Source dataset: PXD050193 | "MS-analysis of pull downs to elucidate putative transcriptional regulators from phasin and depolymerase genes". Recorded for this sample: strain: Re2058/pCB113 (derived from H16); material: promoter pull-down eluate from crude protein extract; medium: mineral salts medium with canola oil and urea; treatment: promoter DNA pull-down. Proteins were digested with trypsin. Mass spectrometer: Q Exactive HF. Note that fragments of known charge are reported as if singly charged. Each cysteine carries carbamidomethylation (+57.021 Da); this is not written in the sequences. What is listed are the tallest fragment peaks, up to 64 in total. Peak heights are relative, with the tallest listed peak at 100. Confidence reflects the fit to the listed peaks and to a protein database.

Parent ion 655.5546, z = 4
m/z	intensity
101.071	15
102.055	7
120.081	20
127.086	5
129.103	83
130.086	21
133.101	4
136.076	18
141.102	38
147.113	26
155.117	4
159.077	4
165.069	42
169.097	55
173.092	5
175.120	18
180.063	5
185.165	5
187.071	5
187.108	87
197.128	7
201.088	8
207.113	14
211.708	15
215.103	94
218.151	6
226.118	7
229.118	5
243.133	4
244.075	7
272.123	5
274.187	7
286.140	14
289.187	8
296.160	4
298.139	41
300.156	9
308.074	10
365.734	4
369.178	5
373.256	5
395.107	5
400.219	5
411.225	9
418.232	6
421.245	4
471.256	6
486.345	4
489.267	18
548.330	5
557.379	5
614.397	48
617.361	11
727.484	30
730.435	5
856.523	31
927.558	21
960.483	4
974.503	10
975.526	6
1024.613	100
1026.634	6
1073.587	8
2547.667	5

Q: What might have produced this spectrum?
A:
* M(ox)CSFM(ox)SDDKLDALVDELKAEAAK (confident, 99%)

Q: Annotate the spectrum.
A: 129.10 (y1-H2O+), 147.11 (y1+), 130.09 (y1-NH3+), 120.08 (imm. F), 489.27 (y5+), 617.36 (y6+), 308.07 (b2+), 974.50 (y9+), 289.19 (y3+), 1073.59 (y10+), 102.06 (imm. E), 244.08 (b2-CH4SO+), 418.23 (y4+), 218.15 (y2+), 471.26 (y5-H2O+), 400.22 (y4-H2O+), 395.11 (b3+), 421.25 (y8-H2O++)

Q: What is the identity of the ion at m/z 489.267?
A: At m/z 489.267 the ion is y5+, which denotes the last 5 residues (AEAAK), charge 1+.

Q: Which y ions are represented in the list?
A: y1, y2, y3, y4, y5, y6, y9 and y10.

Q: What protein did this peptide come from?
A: NADH dehydrogenase chain E (nuoE, Q0KCS6), residues 142 to 164.